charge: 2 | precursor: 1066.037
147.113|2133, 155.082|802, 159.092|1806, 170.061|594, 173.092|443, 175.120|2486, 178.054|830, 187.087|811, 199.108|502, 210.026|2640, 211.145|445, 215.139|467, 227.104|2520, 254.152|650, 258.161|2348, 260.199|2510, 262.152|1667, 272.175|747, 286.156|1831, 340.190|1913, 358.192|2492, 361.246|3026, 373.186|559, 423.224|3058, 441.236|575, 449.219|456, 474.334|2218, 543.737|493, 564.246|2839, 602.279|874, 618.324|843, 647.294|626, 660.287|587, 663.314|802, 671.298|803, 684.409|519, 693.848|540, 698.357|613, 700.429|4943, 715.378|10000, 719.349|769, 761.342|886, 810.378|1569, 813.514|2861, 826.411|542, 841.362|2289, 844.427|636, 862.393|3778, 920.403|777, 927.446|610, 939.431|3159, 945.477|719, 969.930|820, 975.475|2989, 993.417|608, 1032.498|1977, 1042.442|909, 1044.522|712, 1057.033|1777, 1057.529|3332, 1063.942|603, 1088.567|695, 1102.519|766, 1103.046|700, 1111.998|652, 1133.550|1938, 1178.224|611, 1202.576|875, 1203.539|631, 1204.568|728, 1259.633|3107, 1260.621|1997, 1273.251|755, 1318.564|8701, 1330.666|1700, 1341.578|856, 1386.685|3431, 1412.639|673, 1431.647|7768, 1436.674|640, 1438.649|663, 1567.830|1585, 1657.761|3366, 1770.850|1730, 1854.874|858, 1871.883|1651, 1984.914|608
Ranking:
* RYEDVFEYTDLPEITLK, 99%
Molecular formula: C98H147N21O32; Bonds covered: 12 of 16; Observed mass: 2130.059 Da
Interpreted peaks:
- 1318.564: b10
- 1431.647: b11
- 700.429: y6
- 1657.761: b13
- 1057.529: parent-NH3²⁺
- 939.431: b7
- 361.246: y3
- 813.514: y7
- 564.246: b4
- 227.104: int PE
- 260.199: y2
- 474.334: y4
- 147.113: y1
- 340.190: int LPE
- 1057.033: parent-H2O²⁺
- 1770.850: b14
- 1871.883: b15
- 1567.830: y13
- 810.378: b6
- 602.279: b9²⁺
- 1854.874: b15-NH3
- 663.314: b5
- 1203.539: b9
- 927.446: b15-H2O²⁺
- 441.236: int PEIT
- 199.108: int PE-CO
- 215.139: int IT
- 449.219: b3
- 211.145: int LP

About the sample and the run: Digestion protease: trypsin. Data acquired on Q Exactive.